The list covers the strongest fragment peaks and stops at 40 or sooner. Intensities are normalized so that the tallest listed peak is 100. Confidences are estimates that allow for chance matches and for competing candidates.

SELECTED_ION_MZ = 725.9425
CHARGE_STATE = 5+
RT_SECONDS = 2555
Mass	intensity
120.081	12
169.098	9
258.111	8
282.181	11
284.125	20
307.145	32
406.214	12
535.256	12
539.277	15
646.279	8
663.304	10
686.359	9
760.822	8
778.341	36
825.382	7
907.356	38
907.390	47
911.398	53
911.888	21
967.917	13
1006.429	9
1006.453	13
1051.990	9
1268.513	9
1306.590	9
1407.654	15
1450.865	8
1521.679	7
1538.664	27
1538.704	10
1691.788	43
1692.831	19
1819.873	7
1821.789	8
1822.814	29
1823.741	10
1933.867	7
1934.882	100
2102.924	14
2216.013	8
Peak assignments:
imm(F)	120.081
int PA	169.098
int QE	258.111
int LPA	282.181
int PAD	284.125
y2	307.145
y3	406.214
y4	535.256
y5-17	646.279
y5	663.304
y6	778.341
y7	907.390
b16^2	911.398
y8	1006.453
b19^2	1051.990
b11	1306.590
b12	1407.654
b13	1538.664
y15	1691.788
b16	1821.789
b17	1934.882
Sequence: KAHC[Carbamidomethyl]LSEVEHDTMPADLPAIAADFVEDQEVC[Carbamidomethyl]K
Confidence: very likely
Alternatives: none
Molecular formula: C154H241N41O54S3
Error: +6.2 ppm
Explained intensity: 67%
Cleavages seen: 13 of 31
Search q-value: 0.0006
Source protein: Albumin (Alb, P07724)
Protein's organism: Mus musculus
Order taken from the database: K1-D11, P14-D16, P18-A19, I20-F24, C31-K32

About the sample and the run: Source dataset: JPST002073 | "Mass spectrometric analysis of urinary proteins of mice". Sample organism: Mus musculus. Cleavage enzyme: trypsin. The peptides were measured on TripleTOF 5600.